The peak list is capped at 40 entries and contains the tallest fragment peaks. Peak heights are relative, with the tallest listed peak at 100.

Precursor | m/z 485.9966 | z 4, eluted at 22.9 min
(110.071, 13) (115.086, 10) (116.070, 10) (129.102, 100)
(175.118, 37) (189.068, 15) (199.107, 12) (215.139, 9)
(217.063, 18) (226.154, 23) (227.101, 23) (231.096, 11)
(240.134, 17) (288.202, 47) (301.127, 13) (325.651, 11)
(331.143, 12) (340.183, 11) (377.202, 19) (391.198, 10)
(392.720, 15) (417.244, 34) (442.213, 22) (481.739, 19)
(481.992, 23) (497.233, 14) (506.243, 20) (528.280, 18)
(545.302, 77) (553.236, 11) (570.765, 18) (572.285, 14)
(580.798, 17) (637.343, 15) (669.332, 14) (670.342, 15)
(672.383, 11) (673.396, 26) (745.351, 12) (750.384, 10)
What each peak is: 175.12 = y1; 288.20 = y2; 417.24 = y3; 545.30 = y4; 673.40 = y5; 580.80 = y9(2+); 637.34 = y10(2+); 750.38 = y12(2+); 217.06 = b2; 442.21 = b4; 391.20 = b7(2+); 506.24 = b9(2+); 570.77 = b10(2+); 528.28 = y4-NH3; 392.72 = y6-NH3(2+); 572.29 = y9-NH3(2+); 325.65 = b6-H2O(2+); 497.23 = b9-H2O(2+); 189.07 = a2; 481.74 = precursor-NH3(4+); 199.11 = internal PE-CO; 215.14 = internal LT; 226.15 = internal PK; 227.10 = internal PE; 231.10 = internal TE; 340.18 = internal PEL; 481.99 = precursor-NH3(4+) 13C
Assignment: M[Oxidation]S[Dehydrated]PKPELTEEQKQEIR 0.85
Molecular formula: C82H137N23O29S
Monoisotopic mass: 1939.9673 Da
Error: -5.2 ppm
Explained intensity: 69%
Organism: Homo sapiens
Order taken from the database: M1-S2, P3-K4, P5-E6, T8-E9

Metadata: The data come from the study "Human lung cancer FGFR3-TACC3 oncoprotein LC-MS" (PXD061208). The sample was taken from Homo sapiens. RIPA lysis, anti-FLAG M2 bead immunoprecipitation, FASP trypsin digestion; nanoLC (C18, 60 min gradient) on Orbitrap Exploris 480 with FAIMS (-40/-60 V), DDA HCD, label-free. Sample conditions: strain: A549; material: cell lysate immunoprecipitate; genotype: FGFR3 overexpression; extract: anti-FLAG immunoprecipitation. Protease used: trypsin. How were the spectra acquired? On Orbitrap Exploris 480, using HCD.